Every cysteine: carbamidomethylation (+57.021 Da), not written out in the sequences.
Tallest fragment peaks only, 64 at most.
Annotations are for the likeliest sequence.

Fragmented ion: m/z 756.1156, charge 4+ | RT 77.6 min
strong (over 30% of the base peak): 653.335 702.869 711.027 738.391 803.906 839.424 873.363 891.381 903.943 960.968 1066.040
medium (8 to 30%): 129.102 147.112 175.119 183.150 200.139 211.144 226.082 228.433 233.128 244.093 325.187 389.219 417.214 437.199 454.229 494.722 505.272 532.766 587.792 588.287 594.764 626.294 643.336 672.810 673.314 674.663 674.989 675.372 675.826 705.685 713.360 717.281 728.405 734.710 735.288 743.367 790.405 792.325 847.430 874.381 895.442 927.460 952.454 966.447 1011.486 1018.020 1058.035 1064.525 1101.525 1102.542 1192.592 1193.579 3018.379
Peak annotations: 129.10 (a2), 175.12 (y1), 183.15 (internal PL-CO), 211.14 (internal PL), 226.08 (internal NE-H2O), 244.09 (internal NE), 325.19 (internal PLN), 389.22 (a4), 417.21 (b4), 454.23 (internal PLNE), 505.27 (y5), 532.77 (y10 2+), 587.79 (y11-H2O 2+), 588.29 (y11-NH3 2+), 653.34 (y12 2+), 675.37 (y7), 702.87 (y13 2+), 711.03 (y20 3+), 734.71 (y21 3+), 738.39 (y14 2+), 790.41 (y8), 803.91 (y15 2+), 839.42 (y16 2+), 873.36 (b10-H2O), 891.38 (b10), 895.44 (y17-NH3 2+), 903.94 (y17 2+), 927.46 (y9), 952.45 (y18-NH3 2+), 960.97 (y18 2+), 1064.53 (y10), 1066.04 (y20 2+), 1101.53 (b12), 1192.59 (y11), 1193.58 (y23-H2O 2+)
What it could be:
#1 VGPYGSGDSAPLNEAMAVLQHHDAVTGTAR (confidence 0.99)
Mods: none | Calculated monoisotopic mass: 3020.4410 Da | Precursor error: -2.6 ppm | Intensity explained: 74% | Backbone bonds with an ion: 17 of 29 | Protein match: Alpha-mannosidase (Man2b1, F7FG85) | Residues: 436-465 | Neutral mass: 3020.433 Da | Order taken from the database: V1-Y4, G5-S9, P11-L12, A24-V25, T26-A29

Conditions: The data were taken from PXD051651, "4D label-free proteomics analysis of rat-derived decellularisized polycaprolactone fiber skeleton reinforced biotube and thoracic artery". The biological material was derived from Rattus norvegicus. Experimental condition: material: decellularized polycaprolactone fiber reinforced biotube. Proteolytic enzyme: trypsin. Instrument: Orbitrap Fusion; fragmentation: HCD.